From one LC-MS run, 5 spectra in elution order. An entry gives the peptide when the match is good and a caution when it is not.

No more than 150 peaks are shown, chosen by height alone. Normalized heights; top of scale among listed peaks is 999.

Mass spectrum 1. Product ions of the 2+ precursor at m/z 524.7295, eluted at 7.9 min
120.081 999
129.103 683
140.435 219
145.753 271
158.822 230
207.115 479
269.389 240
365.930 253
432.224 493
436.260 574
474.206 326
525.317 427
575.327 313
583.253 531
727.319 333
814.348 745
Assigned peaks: no ion series assigned
Candidates:
1. KGSDHSM(+15.99)DR - uncertain

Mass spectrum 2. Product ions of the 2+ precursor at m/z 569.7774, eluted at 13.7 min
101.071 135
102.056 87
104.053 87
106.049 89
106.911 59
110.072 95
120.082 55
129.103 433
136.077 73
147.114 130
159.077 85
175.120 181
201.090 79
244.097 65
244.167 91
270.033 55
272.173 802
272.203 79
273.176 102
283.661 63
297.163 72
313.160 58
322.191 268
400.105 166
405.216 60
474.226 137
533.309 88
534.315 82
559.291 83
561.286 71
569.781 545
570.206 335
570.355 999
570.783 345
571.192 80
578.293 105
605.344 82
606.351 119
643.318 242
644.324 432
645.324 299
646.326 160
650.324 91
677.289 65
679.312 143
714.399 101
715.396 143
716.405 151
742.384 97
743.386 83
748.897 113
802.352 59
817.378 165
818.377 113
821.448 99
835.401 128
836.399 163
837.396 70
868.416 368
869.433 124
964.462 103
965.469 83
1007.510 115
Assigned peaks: no ion series assigned
Candidates: unidentified

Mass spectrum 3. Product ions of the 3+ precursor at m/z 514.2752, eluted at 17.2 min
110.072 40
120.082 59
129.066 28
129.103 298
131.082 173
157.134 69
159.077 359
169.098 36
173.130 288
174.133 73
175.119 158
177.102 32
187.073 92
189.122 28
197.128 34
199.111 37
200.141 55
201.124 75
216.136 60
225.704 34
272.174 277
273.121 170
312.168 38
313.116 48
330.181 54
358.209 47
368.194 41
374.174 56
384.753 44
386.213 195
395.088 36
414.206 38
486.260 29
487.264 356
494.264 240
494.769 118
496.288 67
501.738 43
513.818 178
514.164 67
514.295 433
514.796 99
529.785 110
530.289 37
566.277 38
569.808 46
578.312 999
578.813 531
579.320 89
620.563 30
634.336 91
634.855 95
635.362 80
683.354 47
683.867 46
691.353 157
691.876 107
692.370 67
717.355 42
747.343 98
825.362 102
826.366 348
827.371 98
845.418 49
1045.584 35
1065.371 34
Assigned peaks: {"175.119": "y1 +R", "494.264": "y8(2+)", "529.785": "y9(2+) +A", "578.312": "y10(2+) +P", "634.855": "y11(2+) +L", "691.876": "y12(2+) +N", "159.077": "b2 +SA", "273.121": "b3 +N", "368.194": "b4-H2O", "131.082": "a2", "169.098": "int PA", "494.769": "y8(2+)+i", "530.289": "y9(2+)+i", "578.813": "y10(2+)+i", "579.320": "y10(2+)+2i", "635.362": "y11(2+)+i"}
Candidates:
1. SANLPAPESETLRR - probable
Source protein: AmmeMemoRadiSam system protein A (C3Y92_13225, A0A4P6HM81)

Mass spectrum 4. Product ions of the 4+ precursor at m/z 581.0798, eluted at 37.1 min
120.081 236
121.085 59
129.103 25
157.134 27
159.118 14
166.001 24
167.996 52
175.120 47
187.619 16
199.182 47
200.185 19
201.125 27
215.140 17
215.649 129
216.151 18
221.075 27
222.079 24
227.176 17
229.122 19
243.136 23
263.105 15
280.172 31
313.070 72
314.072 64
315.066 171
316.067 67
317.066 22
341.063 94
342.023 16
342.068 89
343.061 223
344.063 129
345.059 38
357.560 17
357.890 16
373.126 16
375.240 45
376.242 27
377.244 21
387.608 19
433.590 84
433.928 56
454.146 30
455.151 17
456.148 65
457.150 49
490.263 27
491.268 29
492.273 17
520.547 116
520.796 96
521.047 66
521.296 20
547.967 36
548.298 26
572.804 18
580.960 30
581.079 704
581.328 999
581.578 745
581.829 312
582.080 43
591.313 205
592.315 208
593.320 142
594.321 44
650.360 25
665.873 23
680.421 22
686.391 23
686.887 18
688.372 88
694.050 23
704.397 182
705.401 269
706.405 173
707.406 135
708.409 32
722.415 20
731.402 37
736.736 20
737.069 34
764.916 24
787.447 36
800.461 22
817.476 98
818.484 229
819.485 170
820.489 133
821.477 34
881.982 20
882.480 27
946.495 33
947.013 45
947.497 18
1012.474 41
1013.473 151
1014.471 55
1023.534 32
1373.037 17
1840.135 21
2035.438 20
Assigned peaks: {"175.120": "y1 +R", "215.649": "y3(2+) +VR", "280.172": "y4(2+) +E", "688.372": "y5 +E", "357.560": "y8(3+) +RLL", "433.590": "y10(3+) +ID", "547.967": "y13(3+) +PMD", "492.273": "y16(4+) +RPA", "520.547": "y17(4+) +I", "736.736": "y18(3+) +E", "243.136": "b2 +LE", "680.421": "b6", "1023.534": "b9 +PMD", "817.476": "b14(2+)", "881.982": "b15(2+) +E", "946.495": "b16(2+) +E", "215.140": "a2", "581.079": "precursor(4+)", "216.151": "y3(2+)+i", "433.928": "y10(3+)+i", "520.796": "y17(4+)+i", "521.047": "y17(4+)+2i", "521.296": "y17(4+)+3i", "548.298": "y13(3+)+i", "581.328": "precursor(4+)+i", "581.578": "precursor(4+)+2i", "581.829": "precursor(4+)+3i", "737.069": "y18(3+)+i", "882.480": "b15(2+)+i"}
Candidates:
1. LEIRPAPMDIDRLLEEVRR - probable
Source protein: Sensory/regulatory protein RpfC (C3Y92_03195, A0A4P6HYA0)

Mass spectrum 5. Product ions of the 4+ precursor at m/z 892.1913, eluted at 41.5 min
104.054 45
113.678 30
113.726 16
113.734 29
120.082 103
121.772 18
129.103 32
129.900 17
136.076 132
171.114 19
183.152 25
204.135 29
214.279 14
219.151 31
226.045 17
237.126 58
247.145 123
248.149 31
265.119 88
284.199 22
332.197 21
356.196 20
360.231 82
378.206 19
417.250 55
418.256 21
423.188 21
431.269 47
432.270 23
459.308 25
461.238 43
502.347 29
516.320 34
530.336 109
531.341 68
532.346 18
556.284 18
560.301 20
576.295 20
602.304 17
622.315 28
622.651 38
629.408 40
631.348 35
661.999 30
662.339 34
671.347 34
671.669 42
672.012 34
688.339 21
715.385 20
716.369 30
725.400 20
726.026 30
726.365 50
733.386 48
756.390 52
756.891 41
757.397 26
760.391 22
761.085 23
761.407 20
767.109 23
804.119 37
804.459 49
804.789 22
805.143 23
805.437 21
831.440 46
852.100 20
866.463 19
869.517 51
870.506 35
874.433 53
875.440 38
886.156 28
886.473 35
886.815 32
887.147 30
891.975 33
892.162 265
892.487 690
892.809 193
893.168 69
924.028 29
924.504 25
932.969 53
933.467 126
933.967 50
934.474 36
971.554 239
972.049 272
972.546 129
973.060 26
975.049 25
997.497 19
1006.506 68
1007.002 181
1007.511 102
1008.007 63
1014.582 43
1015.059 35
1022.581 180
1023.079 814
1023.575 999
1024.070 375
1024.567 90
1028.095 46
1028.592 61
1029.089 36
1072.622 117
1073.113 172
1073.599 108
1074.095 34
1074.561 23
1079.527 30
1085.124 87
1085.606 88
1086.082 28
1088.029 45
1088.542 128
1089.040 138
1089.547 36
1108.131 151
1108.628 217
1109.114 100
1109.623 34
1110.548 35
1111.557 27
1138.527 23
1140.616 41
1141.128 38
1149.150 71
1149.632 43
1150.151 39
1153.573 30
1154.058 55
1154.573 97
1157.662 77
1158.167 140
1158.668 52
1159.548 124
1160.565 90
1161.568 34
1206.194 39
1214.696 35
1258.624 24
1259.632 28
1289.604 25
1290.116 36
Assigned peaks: no ion series assigned
Candidates: no confident match

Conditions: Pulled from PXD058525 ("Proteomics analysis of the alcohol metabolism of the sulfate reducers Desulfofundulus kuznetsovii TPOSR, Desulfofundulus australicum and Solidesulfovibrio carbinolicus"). Conditions of this sample: material: cells; genotype: wild type; treatment: electron donor: methanol; dose: 20 mM; medium: sulfate basal medium with cobalt and vitamin B12; time: mid-exponential phase. Enzyme used for proteolysis: trypsin. MS instrument: Orbitrap Exploris 480 | fragmentation: HCD.